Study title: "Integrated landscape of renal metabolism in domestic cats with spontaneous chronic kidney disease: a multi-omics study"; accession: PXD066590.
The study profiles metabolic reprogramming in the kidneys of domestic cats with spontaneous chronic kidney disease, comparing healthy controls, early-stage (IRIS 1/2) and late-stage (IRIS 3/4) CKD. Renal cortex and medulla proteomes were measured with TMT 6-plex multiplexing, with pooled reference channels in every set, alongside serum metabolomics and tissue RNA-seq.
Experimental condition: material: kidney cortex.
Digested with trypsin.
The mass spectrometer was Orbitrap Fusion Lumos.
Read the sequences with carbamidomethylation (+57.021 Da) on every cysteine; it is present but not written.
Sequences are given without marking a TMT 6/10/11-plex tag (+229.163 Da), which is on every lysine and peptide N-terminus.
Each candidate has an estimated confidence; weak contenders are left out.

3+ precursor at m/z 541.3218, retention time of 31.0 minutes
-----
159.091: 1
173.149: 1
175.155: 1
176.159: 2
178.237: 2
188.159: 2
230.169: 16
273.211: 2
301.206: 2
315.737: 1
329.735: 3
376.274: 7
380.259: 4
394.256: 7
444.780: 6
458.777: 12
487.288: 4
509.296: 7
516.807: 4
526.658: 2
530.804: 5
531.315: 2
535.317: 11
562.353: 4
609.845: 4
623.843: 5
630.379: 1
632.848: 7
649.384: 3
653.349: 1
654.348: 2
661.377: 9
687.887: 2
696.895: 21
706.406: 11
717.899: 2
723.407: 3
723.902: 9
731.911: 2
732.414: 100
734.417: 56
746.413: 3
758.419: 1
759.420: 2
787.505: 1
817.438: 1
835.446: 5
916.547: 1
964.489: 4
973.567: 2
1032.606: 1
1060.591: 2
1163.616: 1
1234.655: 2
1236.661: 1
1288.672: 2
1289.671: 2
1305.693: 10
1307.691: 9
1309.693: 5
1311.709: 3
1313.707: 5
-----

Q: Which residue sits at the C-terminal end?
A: It is lysine (K).

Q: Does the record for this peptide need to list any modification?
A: No, nothing to report.

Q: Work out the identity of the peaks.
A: 159.091 (W immonium) | 230.169 (whole tag) | 273.211 (a1) | 301.206 (b1) | 329.735 (b2++) | 376.274 (y1) | 394.256 (b3++) | 458.777 (b4++) | 487.288 (b5++) | 530.804 (b6++) | 535.317 (parent-H2O+++) | 562.353 (y2) | 623.843 (b7++) | 649.384 (y3) | 661.377 (y7++) | 706.406 (y4) | 787.505 (b3) | 817.438 (y5-H2O) | 835.446 (y5) | 916.547 (b4) | 964.489 (y6) | 973.567 (b5) | 1032.606 (a6) | 1060.591 (b6)

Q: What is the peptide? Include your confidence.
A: {"AKEEGSWK": "99%"}

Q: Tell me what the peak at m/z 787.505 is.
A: At m/z 787.505 the ion is b3, which denotes the first 3 residues (AKE), charge 1+.

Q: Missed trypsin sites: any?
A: 1 skipped, after K2.

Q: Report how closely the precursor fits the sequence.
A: Since the calculated m/z is 541.3221, the error works out to -0.5 ppm.